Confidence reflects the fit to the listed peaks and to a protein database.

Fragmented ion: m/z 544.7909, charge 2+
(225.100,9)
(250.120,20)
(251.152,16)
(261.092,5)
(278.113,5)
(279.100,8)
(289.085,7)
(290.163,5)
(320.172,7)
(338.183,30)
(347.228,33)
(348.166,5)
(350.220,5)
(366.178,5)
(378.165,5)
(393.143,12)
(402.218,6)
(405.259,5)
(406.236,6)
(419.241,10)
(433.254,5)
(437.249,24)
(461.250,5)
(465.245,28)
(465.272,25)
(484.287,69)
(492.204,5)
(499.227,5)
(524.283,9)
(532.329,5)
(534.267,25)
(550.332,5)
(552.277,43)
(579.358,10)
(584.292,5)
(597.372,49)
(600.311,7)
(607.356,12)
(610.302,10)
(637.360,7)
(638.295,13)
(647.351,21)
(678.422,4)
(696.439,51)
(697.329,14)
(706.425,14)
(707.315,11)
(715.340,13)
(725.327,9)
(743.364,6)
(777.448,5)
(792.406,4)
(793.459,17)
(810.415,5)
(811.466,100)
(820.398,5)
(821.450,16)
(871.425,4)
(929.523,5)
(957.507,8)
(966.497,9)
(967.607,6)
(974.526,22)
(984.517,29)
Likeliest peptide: NYDVLHSIK, 0.99
Modified residues: none; Calculated monoisotopic mass: 1087.5662 Da; Precursor error: +1.0 ppm; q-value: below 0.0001; Precursor neutral mass: 1087.567 Da; Order not shown by the fragments: S7-K9
Peak annotations:
250.120	a2+
251.152	int(LH)
278.113	b2+
320.172	int(LHS-H2O)
338.183	int(LHS)
347.228	y3+
350.220	int(VLH)
378.165	int(YDV)
393.143	b3+
406.236	y7++
437.249	int(VLHS)
465.245	int(DVLH)
484.287	y4+
492.204	b4+
579.358	y5-H2O+
597.372	y5+
678.422	y6-H2O+
696.439	y6+
725.327	b6-NH3+
793.459	y7-H2O+
811.466	y7+
957.507	y8-NH3+
974.526	y8+

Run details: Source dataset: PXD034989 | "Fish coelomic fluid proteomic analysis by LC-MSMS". The sample was digested using trypsin. Analysis was carried out on timsTOF Pro.